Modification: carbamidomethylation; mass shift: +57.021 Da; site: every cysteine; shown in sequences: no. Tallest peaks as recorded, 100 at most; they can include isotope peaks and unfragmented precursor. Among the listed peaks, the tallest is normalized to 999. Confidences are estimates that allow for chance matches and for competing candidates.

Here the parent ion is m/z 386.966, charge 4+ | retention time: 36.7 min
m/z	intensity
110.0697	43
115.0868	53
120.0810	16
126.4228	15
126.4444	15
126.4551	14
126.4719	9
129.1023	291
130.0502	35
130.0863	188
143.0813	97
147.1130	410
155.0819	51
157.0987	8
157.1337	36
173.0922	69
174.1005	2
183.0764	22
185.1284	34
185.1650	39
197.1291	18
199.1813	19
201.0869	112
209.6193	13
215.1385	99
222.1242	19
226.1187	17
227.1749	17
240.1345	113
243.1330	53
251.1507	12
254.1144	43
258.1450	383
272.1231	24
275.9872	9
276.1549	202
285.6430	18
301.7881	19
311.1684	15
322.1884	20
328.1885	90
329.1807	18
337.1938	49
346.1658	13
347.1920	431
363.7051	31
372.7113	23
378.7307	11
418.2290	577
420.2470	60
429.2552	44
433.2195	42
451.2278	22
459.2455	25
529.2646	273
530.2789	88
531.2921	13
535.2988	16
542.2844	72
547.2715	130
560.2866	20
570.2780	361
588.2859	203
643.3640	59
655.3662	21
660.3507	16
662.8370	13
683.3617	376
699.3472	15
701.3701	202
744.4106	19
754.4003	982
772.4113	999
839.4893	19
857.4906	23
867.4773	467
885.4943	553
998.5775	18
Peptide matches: {"ELAHHIALLEAAEK": 0.99}
Modifications: none; Elemental formula: C69H113N19O21; Intensity explained: 88%; Backbone bonds with an ion: 11 of 13; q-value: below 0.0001; Taxon: Sordaria macrospora; Observed mass: 1543.835 Da; Order not fixed by the main ion series: E1-L2, A3-H4
Ions assigned: 110.0697 -> immonium H; 115.0868 -> internal AA-CO; 129.1023 -> y1-H2O+; 130.0863 -> y1-NH3+; 143.0813 -> internal AA; 147.1130 -> y1+; 157.1337 -> internal LA-CO; 173.0922 -> internal EA-CO; 174.1005 -> y3++; 183.0764 -> internal EA-H2O; 185.1284 -> internal LA; 199.1813 -> internal LL-CO; 201.0869 -> internal EA; 209.6193 -> y4++; 215.1385 -> a2+; 226.1187 -> b4++; 227.1749 -> internal LL; 243.1330 -> b2+; 251.1507 -> internal HI; 254.1144 -> internal EAA-H2O; 258.1450 -> b7+++; 272.1231 -> internal EAA; 276.1549 -> y2+; 285.6430 -> b5-H2O++; 322.1884 -> internal LAH; 329.1807 -> y3-H2O+; 347.1920 -> y3+; 418.2290 -> y4+; 433.2195 -> b4-H2O+; 451.2278 -> b4+; 459.2455 -> internal LAHH; 529.2646 -> y5-H2O+; 547.2715 -> y5+; 570.2780 -> b5-H2O+; 588.2859 -> b5+; 660.3507 -> y6+; 683.3617 -> b6-H2O+; 701.3701 -> b6+; 744.4106 -> a7+; 754.4003 -> b7-H2O+; 772.4113 -> b7+; 867.4773 -> b8-H2O+; 885.4943 -> b8+; 998.5775 -> b9+

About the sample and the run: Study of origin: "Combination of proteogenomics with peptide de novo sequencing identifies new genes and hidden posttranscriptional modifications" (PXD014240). The material is from Sordaria macrospora. The sample: strain: R19027 (wild type); genotype: wild type; genome: PRJNA391581; material: mycelium; time: 7 days; medium: BMM liquid medium; method: trypsin digestion, pH 8. The protease here was trypsin.